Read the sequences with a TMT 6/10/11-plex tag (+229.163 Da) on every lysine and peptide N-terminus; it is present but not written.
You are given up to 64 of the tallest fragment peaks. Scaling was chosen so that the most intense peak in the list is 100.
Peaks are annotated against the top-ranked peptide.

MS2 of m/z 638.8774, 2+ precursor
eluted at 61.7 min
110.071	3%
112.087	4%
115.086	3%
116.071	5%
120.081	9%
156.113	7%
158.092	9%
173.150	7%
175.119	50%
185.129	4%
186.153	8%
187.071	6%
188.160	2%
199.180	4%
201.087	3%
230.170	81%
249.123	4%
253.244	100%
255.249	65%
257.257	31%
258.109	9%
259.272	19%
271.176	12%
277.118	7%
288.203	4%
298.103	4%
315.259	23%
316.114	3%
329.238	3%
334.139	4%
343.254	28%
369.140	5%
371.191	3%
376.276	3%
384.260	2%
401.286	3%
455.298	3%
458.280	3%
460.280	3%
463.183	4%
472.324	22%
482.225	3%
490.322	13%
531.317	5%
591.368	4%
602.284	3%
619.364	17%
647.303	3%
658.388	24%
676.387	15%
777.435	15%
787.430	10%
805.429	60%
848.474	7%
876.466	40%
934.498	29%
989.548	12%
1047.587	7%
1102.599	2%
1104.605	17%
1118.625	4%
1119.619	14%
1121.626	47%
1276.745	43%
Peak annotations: 230.170 = cleaved tag; 805.429 = b5; 175.119 = y1; 1276.745 = precursor; 876.466 = b6; 934.498 = y8; 343.254 = b1; 658.388 = y6; 315.259 = a1; 472.324 = y4; 619.364 = b3; 777.435 = a5; 676.387 = b4; 490.322 = b2; 271.176 = y2-NH3; 989.548 = b7; 787.430 = y7; 158.092 = y1-NH3; 120.081 = imm. F; 258.109 = internal GEA; 848.474 = a6; 277.118 = internal FE; 187.071 = internal EG; 591.368 = a3; 298.103 = internal EGE-H2O; 288.203 = y2; 463.183 = internal FEGE; 112.087 = imm. R-NH3; 334.139 = internal FEG; 249.123 = internal FE-CO; 185.129 = internal AL; 371.191 = internal GEAL; 401.286 = y3; 316.114 = internal EGE; 201.087 = internal EA; 455.298 = y4-NH3; 384.260 = y3-NH3
Candidate peptides:
1. IFEGEALLR: 0.99
Chemical formula: C56[13C]4H98N13[15N]O16
Precursor error: +1.0 ppm
Explained intensity: 61%
Backbone bonds with an ion: 8 of 8
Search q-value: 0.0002
Measured neutral mass: 1275.740 Da

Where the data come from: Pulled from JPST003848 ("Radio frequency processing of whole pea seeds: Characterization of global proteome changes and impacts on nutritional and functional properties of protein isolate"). Sample source (organism): Lathyrus oleraceus subsp. oleraceus. Sample conditions: material: seed protein isolate. Proteolytic enzyme: trypsin. Instrument | Q Exactive.